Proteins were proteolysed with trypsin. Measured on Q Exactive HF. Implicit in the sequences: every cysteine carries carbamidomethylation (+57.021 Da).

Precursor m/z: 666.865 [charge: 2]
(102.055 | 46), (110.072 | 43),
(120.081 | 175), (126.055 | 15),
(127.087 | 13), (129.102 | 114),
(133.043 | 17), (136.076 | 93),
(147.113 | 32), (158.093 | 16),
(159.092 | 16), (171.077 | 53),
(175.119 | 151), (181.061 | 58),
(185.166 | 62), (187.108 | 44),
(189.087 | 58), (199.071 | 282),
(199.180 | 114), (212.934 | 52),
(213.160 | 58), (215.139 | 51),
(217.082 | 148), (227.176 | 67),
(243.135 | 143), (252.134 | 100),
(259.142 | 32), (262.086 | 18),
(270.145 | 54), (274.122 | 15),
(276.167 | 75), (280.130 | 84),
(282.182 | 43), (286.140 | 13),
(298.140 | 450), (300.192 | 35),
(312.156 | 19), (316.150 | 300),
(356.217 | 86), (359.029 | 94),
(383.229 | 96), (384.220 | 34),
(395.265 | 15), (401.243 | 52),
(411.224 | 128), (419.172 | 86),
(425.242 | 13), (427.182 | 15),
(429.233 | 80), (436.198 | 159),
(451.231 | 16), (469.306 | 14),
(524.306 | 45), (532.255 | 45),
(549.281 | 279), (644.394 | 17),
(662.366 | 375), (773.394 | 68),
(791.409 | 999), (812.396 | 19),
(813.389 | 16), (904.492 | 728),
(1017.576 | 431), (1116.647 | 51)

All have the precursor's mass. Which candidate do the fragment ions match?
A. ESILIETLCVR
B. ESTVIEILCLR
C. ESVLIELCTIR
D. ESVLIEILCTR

D, peptide ESVLIEILCTR. Matched b and y ions per candidate: 3 for A, 3 for B, 10 for C and 12 for D.

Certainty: 99%
Peaks accounted for: 175.12 (y1) | 276.17 (y2) | 436.20 (y3) | 549.28 (y4) | 662.37 (y5) | 791.41 (y6) | 904.49 (y7) | 1017.58 (y8) | 1116.65 (y9) | 217.08 (b2) | 316.15 (b3) | 429.23 (b4) | 158.09 (y1-NH3) | 259.14 (y2-NH3) | 419.17 (y3-NH3) | 532.26 (y4-NH3) | 773.39 (y6-H2O) | 199.07 (b2-H2O) | 298.14 (b3-H2O) | 411.22 (b4-H2O) | 524.31 (b5-H2O) | 102.06 (a1) | 189.09 (a2) | 185.17 (internal VL-CO) | 187.11 (internal SV) | 199.18 (internal LI-CO) | 213.16 (internal VL) | 215.14 (internal IE-CO) | 227.18 (internal LI) | 243.14 (internal IE) | 262.09 (internal CT) | 274.12 (internal LC) | 282.18 (internal SVL-H2O) | 300.19 (internal SVL) | 356.22 (internal LIE) | 133.04 (immonium C(cam))